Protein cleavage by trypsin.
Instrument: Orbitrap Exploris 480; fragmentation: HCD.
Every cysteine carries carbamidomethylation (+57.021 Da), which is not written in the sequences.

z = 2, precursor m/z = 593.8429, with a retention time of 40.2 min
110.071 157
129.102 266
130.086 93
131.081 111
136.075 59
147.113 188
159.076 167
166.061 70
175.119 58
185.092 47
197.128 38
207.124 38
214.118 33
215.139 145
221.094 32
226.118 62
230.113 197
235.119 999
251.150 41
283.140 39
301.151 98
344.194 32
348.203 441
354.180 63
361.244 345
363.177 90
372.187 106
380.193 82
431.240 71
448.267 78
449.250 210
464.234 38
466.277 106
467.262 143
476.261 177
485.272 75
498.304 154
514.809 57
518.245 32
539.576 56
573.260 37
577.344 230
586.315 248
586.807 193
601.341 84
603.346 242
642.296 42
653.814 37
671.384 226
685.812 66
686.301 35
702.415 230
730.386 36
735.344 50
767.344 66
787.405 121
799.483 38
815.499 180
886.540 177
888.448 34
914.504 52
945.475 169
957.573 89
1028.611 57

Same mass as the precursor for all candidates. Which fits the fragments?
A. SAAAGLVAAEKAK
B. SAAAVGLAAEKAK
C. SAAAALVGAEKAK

C, peptide SAAAALVGAEKAK. Matched ions (b and y): 9 for A, 9 for B and 13 for C.

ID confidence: confident
Fragment ions: {"129.10": "y1-H2O", "130.09": "y1-NH3", "131.08": "a2", "147.11": "y1", "159.08": "b2", "214.12": "internal AAA", "230.11": "b3", "283.14": "b4-H2O", "301.15": "b4", "344.19": "a5", "354.18": "b5-H2O", "372.19": "b5", "467.26": "b6-H2O", "485.27": "b6", "514.81": "y11^2", "586.32": "y6-NH3", "603.35": "y6", "702.42": "y7", "815.50": "y8", "886.54": "y9", "957.57": "y10", "1028.61": "y11"}
Likely co-fragmented peptide: EIGTGEGQQIR, 2+, precursor 594.30. Ions: y1 175.12, y5 601.34, y6 730.39, y7 787.41, y8 888.45, y9 945.48